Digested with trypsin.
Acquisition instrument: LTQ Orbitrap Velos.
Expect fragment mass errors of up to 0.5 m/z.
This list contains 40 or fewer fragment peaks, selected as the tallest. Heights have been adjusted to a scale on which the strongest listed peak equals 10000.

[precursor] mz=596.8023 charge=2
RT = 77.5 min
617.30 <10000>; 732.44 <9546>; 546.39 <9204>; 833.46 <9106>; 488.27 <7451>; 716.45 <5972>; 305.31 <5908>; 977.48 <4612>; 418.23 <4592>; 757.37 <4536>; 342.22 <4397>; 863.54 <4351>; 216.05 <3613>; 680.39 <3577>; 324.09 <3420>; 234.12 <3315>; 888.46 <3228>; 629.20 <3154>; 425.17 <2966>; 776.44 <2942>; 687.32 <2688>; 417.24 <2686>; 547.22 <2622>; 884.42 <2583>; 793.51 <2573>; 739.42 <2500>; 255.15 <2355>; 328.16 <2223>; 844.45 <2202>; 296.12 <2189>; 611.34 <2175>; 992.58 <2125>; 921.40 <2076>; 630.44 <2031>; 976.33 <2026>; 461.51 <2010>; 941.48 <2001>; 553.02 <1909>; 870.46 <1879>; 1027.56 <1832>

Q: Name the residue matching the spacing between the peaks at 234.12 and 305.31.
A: The step is 71.19; alanine (A) has residue mass 71.04 and matches it.

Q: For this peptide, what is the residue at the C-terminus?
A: Lysine (K)

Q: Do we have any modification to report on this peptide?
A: None to report.

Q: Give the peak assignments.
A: 732.44 (y7), 546.39 (y6), 833.46 (y8), 305.31 (y3), 977.48 (y10), 418.23 (y4), 757.37 (b9-H2O), 342.22 (b5-H2O), 216.05 (b3), 234.12 (y2), 888.46 (b10), 417.24 (y8++), 547.22 (y6 isotope), 255.15 (b4-H2O), 941.48 (b11-H2O), 870.46 (b10-H2O)

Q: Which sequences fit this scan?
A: SGAGSTWGAIASK (confidence 0.99)

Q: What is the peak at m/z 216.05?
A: m/z 216.05 corresponds to b3, i.e. the first 3 residues (SGA), charge 1+.

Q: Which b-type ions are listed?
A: b3 and b10.

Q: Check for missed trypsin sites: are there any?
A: Zero missed sites.